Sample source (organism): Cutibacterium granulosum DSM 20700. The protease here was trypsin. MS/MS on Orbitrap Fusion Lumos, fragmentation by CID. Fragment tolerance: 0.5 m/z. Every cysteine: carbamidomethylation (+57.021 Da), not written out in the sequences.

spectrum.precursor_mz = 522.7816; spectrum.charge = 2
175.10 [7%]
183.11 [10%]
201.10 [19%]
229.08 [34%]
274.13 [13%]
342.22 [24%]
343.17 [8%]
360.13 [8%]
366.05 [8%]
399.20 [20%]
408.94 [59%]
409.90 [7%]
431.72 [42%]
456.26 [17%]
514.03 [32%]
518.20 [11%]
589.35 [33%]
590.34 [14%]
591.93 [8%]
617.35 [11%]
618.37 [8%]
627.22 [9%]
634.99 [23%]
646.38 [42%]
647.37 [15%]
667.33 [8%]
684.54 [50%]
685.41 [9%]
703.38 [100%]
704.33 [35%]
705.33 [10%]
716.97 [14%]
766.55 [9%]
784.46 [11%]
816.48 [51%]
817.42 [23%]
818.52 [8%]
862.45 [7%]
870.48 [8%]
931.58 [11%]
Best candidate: IDIGGPSMVR (near certain, 99%)
PTMs: none
Molecular formula: C44H77N13O14S
Backbone bonds with an ion: 7 of 9
Protein match: Bifunctional purine biosynthesis protein PurH (purH, U1F9S8)
Position in protein: 126-135
Observed mass: 1043.549 Da
Residues whose order the peaks leave open: P6-M8
Fragment ions:
175.10 [7%] y1
183.11 [10%] ?
201.10 [19%] a2
229.08 [34%] b2
274.13 [13%] y2
342.22 [24%] b3
343.17 [8%] ?
360.13 [8%] ?
366.05 [8%] ?
399.20 [20%] b4
408.94 [59%] y8^2
409.90 [7%] ?
431.72 [42%] ?
456.26 [17%] b5
514.03 [32%] parent-H2O^2
518.20 [11%] ?
589.35 [33%] y5
590.34 [14%] y5 M+1
591.93 [8%] ?
617.35 [11%] ?
618.37 [8%] ?
627.22 [9%] ?
634.99 [23%] ?
646.38 [42%] y6
647.37 [15%] y6 M+1
667.33 [8%] ?
684.54 [50%] ?
685.41 [9%] ?
703.38 [100%] y7
704.33 [35%] y7 M+1
705.33 [10%] ?
716.97 [14%] ?
766.55 [9%] ?
784.46 [11%] ?
816.48 [51%] y8
817.42 [23%] y8 M+1
818.52 [8%] ?
862.45 [7%] ?
870.48 [8%] b9
931.58 [11%] y9